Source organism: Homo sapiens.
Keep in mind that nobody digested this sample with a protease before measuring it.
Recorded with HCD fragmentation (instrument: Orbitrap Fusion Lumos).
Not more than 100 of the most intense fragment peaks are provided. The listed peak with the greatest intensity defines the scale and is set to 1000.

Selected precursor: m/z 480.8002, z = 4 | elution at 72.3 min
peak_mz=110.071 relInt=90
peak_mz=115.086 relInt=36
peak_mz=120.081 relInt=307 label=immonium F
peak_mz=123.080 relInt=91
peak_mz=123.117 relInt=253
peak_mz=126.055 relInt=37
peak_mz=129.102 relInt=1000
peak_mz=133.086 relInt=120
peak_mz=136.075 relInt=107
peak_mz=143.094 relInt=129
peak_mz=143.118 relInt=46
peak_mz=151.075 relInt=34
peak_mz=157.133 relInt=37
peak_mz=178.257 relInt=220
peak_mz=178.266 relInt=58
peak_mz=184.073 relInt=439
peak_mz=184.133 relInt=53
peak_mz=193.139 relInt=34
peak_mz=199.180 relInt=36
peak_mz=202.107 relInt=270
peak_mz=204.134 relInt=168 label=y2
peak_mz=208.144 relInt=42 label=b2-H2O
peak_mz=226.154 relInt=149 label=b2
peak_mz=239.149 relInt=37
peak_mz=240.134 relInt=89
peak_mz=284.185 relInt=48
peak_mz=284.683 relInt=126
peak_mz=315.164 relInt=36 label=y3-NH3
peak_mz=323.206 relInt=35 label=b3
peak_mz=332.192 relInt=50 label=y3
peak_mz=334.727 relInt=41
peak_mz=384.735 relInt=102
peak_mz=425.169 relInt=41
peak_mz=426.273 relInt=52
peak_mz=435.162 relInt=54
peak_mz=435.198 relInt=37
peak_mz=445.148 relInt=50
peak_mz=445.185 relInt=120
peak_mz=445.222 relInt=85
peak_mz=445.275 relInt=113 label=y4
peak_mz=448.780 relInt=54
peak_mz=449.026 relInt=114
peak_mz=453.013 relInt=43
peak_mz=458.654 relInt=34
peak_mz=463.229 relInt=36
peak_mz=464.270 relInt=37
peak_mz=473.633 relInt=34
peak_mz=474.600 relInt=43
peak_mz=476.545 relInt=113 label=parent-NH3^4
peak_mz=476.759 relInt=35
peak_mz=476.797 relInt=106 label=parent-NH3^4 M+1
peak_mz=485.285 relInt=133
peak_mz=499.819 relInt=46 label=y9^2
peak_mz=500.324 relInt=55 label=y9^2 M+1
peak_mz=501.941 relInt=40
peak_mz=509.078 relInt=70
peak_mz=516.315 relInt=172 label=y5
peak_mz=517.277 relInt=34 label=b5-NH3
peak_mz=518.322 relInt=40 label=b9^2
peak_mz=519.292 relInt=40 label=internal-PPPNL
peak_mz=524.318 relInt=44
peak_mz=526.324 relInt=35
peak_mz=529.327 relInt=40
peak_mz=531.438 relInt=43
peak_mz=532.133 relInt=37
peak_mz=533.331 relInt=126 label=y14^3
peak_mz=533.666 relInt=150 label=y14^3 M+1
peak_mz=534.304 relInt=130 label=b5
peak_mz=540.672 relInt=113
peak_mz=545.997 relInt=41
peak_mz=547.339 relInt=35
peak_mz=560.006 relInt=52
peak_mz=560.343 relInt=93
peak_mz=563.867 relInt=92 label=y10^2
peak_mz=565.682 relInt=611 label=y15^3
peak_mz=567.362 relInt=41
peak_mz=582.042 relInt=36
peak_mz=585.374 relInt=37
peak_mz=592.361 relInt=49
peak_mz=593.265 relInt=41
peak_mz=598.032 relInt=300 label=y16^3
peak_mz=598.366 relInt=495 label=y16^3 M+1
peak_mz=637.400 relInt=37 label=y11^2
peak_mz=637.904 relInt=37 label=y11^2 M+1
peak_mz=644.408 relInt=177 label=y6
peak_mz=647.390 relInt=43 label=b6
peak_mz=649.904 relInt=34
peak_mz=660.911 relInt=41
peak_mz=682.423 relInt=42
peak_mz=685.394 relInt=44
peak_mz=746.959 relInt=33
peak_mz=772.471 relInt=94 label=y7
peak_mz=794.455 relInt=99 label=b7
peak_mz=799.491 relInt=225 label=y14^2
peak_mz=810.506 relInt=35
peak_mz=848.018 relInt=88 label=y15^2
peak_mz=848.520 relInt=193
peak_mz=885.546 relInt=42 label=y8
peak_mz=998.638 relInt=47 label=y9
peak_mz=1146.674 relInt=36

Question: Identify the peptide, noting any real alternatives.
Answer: KPPPNLFKIIQKALQKG
Probability correct: 99%

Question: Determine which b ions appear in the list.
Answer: b2, b3, b5, b6, b7 and b9.

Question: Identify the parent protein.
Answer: Calpain-2 catalytic subunit (CAPN2, P17655), residues 219 to 235.

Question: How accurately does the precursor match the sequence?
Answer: Compared with the calculated m/z (480.8003), the error amounts to -0.2 ppm.